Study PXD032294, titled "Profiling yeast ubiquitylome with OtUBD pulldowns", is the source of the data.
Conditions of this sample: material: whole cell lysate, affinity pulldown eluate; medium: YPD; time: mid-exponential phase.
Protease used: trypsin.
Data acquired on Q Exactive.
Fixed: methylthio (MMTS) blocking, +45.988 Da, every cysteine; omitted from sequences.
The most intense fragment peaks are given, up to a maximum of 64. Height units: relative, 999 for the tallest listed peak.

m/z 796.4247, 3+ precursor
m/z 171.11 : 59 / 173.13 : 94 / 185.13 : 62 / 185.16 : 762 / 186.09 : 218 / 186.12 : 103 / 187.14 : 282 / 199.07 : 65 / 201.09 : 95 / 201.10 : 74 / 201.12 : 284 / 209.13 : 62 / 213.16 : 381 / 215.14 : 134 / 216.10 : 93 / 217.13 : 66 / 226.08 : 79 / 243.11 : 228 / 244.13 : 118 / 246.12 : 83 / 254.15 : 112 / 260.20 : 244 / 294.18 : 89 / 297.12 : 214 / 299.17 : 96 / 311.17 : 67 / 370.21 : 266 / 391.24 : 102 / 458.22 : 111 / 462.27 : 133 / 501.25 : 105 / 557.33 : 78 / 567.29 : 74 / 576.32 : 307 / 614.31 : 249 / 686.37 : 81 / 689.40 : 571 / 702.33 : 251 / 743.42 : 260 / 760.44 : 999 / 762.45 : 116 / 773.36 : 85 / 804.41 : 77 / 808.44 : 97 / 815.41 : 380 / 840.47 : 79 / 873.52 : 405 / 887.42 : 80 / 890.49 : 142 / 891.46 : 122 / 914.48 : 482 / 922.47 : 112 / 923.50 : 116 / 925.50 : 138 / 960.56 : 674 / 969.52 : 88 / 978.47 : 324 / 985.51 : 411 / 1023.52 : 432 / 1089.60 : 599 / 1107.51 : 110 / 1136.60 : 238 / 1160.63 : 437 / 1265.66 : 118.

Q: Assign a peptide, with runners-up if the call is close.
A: {"VIDKTEEVANQAESIAINAMIK": "very high, 99%"}

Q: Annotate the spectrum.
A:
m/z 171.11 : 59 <VA internal> / 173.13 : 94 <SI-CO internal> / 185.13 : 62 <IA internal> / 185.16 : 762 <a2> / 186.09 : 218 <AN internal> / 186.12 : 103 <unknown> / 187.14 : 282 <unknown> / 199.07 : 65 <unknown> / 201.09 : 95 <AE internal> / 201.10 : 74 <unknown> / 201.12 : 284 <SI internal> / 209.13 : 62 <unknown> / 213.16 : 381 <b2> / 215.14 : 134 <unknown> / 216.10 : 93 <unknown> / 217.13 : 66 <unknown> / 226.08 : 79 <unknown> / 243.11 : 228 <NQ internal> / 244.13 : 118 <DK internal> / 246.12 : 83 <unknown> / 254.15 : 112 <unknown> / 260.20 : 244 <y2> / 294.18 : 89 <unknown> / 297.12 : 214 <unknown> / 299.17 : 96 <AIN internal> / 311.17 : 67 <unknown> / 370.21 : 266 <AINA internal> / 391.24 : 102 <y3> / 458.22 : 111 <unknown> / 462.27 : 133 <y4> / 501.25 : 105 <unknown> / 557.33 : 78 <b5> / 567.29 : 74 <unknown> / 576.32 : 307 <y5> / 614.31 : 249 <b11 2+> / 686.37 : 81 <b6> / 689.40 : 571 <y6> / 702.33 : 251 <unknown> / 743.42 : 260 <y7-NH3> / 760.44 : 999 <y7> / 762.45 : 116 <unknown> / 773.36 : 85 <unknown> / 804.41 : 77 <unknown> / 808.44 : 97 <unknown> / 815.41 : 380 <b7> / 840.47 : 79 <unknown> / 873.52 : 405 <y8> / 887.42 : 80 <unknown> / 890.49 : 142 <unknown> / 891.46 : 122 <unknown> / 914.48 : 482 <b8> / 922.47 : 112 <unknown> / 923.50 : 116 <unknown> / 925.50 : 138 <unknown> / 960.56 : 674 <y9> / 969.52 : 88 <unknown> / 978.47 : 324 <unknown> / 985.51 : 411 <b9> / 1023.52 : 432 <unknown> / 1089.60 : 599 <y10> / 1107.51 : 110 <unknown> / 1136.60 : 238 <unknown> / 1160.63 : 437 <y11> / 1265.66 : 118 <unknown>.

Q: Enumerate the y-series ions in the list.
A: y2, y3, y4, y5, y6, y7, y8, y9, y10 and y11.

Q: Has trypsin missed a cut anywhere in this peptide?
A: Yes, 1: after K4.

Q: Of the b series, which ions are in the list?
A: b2, b5, b6, b7, b8, b9 and b11.

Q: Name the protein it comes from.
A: Nucleoporin NUP170 (NUP170, P38181), residues 877 to 898.